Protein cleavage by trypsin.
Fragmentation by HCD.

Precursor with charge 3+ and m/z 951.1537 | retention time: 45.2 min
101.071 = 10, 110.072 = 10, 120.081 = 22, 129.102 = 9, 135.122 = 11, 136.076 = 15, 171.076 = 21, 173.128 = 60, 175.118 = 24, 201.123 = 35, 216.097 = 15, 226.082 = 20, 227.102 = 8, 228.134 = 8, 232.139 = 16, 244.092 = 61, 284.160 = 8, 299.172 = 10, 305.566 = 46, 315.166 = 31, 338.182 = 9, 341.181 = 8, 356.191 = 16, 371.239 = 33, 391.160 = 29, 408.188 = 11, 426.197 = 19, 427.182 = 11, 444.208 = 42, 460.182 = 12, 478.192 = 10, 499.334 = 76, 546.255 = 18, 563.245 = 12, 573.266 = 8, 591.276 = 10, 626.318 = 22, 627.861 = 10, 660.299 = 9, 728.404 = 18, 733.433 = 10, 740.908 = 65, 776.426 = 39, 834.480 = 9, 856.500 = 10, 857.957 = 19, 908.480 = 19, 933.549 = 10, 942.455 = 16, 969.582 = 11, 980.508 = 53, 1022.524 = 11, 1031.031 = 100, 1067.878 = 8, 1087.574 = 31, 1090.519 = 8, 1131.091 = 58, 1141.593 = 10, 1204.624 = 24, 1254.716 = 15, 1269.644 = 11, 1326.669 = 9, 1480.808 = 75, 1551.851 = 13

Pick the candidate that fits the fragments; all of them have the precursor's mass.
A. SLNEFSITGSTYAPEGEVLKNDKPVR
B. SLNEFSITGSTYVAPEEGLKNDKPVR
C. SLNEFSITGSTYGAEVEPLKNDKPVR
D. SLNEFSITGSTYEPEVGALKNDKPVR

A, i.e. SLNEFSITGSTYAPEGEVLKNDKPVR. Match counts for b and y ions: 23 for A, 19 for B, 19 for C and 19 for D.

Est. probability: 99%
Peak identities: 175.12 y1; 371.24 y3; 499.33 y4; 728.40 y6; 856.50 y7; 969.58 y8; 1254.72 y11; 627.86 y11++; 1480.81 y13; 740.91 y13++; 1551.85 y14; 776.43 y14++; 857.96 y15++; 908.48 y16++; 980.51 y18++; 1031.03 y19++; 1087.57 y20++; 1131.09 y21++; 1204.62 y22++; 201.12 b2; 315.17 b3; 444.21 b4; 591.28 b5; 299.17 y5-NH3++; 356.19 y6-NH3++; 1022.52 y19-NH3++; 426.20 b4-H2O; 427.18 b4-NH3; 573.27 b5-H2O; 660.30 b6-H2O; 173.13 a2; 216.10 NE-CO internal; 226.08 NE-H2O internal; 227.10 PE internal; 228.13 LN internal; 244.09 NE internal; 341.18 DKP internal; 391.16 NEF internal; 478.19 NEFS internal; 120.08 Imm-F; 136.08 Imm-Y